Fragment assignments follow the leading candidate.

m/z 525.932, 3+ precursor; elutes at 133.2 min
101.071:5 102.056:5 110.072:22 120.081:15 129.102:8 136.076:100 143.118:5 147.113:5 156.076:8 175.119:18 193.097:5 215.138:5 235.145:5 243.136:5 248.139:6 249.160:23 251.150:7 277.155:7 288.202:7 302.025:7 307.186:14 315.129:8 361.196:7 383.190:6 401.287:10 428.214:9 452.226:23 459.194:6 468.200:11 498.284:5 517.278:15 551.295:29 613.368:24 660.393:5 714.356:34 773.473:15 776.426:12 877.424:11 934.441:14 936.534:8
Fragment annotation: 102.056 is imm E, 136.076 is imm Y, 143.118 is a2, 175.119 is y1, 215.138 is internal-IT, 243.136 is internal-EI, 315.129 is internal-GGAE, 428.214 is b5, 452.226 is y3, 551.295 is y4, 714.356 is y5, 877.424 is y6, 934.441 is y7
ID: IGGAEITGYYVNYR [almost certain]
Modified residues: none
Chemical formula: C72H106N18O22
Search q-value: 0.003
Observed mass: 1574.774 Da

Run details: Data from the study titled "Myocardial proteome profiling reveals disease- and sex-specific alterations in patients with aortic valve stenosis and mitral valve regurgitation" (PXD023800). Sample species: Homo sapiens. Left ventricular myocardial biopsies from patients with aortic valve stenosis, mitral valve regurgitation and healthy donor hearts were profiled by label-free proteomics to find disease- and sex-specific protein changes. Individual samples were measured on an Orbitrap Fusion, and a pooled reference peptide mix from all groups was measured on a Q Exactive HF-X. Sample conditions: run type: pooled QC; method: Q Exactive HF-X, label-free data-dependent acquisition, unfractionated. Proteins were cut into peptides with trypsin. Fragmented by HCD.